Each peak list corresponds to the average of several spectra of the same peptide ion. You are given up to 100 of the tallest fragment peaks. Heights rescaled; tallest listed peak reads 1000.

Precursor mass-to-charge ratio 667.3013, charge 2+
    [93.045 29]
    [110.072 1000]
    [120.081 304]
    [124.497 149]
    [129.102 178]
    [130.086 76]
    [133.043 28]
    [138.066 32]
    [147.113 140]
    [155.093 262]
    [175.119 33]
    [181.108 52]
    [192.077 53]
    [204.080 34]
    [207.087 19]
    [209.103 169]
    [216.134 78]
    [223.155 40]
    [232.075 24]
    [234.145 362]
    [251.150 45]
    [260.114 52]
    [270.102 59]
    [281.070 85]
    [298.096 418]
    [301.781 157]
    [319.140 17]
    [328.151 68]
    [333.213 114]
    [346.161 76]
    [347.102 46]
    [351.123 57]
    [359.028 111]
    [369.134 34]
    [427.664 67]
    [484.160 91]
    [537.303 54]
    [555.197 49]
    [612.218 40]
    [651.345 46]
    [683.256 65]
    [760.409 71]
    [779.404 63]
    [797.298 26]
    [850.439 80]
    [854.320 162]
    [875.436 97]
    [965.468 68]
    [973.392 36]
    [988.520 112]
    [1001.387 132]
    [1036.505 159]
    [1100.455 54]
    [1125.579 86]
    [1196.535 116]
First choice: HC[Carbamidomethyl]ADAGANGFVSK (99%)
Bonds covered: 12 of 12; Protein: DNA-binding transcriptional activator EvgA (evgA, P0ACZ4); Residues: 90-102; Protein's organism: Escherichia coli; Stretches of unproven order: none
Annotation: 110.072 [imm H], 120.081 [imm F], 129.102 [y1-H2O], 130.086 [y1-NH3], 133.043 [imm C(cam)], 147.113 [y1], 204.080 [C[Carbamidomethyl]A-CO internal], 216.134 [y2-H2O], 232.075 [C[Carbamidomethyl]A internal], 234.145 [y2], 270.102 [a2], 298.096 [b2], 319.140 [NGF internal], 333.213 [y3], 347.102 [C[Carbamidomethyl]AD internal], 351.123 [b3-H2O], 369.134 [b3], 427.664 [b9(2+)], 484.160 [b4], 537.303 [y5], 555.197 [b5], 612.218 [b6], 651.345 [y6], 683.256 [b7], 779.404 [y8], 797.298 [b8], 850.439 [y9], 854.320 [b9], 965.468 [y10], 973.392 [a10], 1001.387 [b10], 1036.505 [y11], 1100.455 [b11], 1196.535 [y12]

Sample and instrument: Organism(s): Escherichia coli. Note that fragmentation was by HCD.